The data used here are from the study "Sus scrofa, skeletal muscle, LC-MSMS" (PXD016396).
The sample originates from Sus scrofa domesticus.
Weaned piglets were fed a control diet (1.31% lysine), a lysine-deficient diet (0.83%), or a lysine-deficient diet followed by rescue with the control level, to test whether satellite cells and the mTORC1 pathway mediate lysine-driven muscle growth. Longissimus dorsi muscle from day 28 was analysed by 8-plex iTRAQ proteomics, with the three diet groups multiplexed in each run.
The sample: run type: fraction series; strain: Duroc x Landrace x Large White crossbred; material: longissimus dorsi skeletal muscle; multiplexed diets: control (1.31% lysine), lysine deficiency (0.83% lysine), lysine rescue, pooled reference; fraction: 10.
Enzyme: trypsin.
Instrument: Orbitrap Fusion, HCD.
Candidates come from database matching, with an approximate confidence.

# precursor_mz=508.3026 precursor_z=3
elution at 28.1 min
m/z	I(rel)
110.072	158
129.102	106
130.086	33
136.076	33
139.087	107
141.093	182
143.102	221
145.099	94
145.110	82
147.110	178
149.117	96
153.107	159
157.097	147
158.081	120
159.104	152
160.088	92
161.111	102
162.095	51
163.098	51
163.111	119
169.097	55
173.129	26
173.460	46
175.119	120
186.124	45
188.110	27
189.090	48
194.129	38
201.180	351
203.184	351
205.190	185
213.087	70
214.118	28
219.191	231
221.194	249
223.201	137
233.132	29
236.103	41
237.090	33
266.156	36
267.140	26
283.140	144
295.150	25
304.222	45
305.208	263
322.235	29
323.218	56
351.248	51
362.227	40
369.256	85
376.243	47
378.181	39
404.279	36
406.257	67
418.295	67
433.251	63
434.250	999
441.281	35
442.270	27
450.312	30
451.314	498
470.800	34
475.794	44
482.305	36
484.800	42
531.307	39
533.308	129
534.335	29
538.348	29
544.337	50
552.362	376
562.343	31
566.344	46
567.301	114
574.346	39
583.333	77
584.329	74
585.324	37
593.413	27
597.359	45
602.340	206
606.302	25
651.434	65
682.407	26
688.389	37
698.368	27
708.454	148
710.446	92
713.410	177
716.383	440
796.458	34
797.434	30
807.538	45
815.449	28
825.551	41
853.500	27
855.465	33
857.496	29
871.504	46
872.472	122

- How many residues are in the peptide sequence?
  Residues: 9.

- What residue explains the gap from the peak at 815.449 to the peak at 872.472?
  The gap amounts to 57.023; the matching residue is glycine (G) at residue mass 57.021.

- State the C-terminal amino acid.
  K, that is, lysine.

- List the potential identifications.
  1) [+304.2054]-EPANVGVTK[+304.2054] (99%)

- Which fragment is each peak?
  y1 +K[+304.2054] at 451.314; y2 +T at 552.362; y3 +V at 651.434; y4 +G at 708.454; y5 +V at 807.538; b1 +[+304.2054]-E at 434.250; b2 +P at 531.307; b3 +A at 602.340; b4 +N at 716.383; b5 +V at 815.449; b6 +G at 872.472; b3-H2O at 584.329; b4-H2O at 698.368; b5-H2O at 797.434; b6-NH3 at 855.465; a1 at 406.257; a3 at 574.346; a4 at 688.389; internal-PAN at 283.140

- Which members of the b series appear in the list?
  b1, b2, b3, b4, b5 and b6.

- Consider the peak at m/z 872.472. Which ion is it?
  The ion b6 gives the peak at m/z 872.472; it corresponds to the first 6 residues (EPANVG), charge 1+.

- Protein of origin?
  Tubulin polymerization-promoting protein family member 3 (TPPP3, A0A8D0TL84), residues 129 to 137.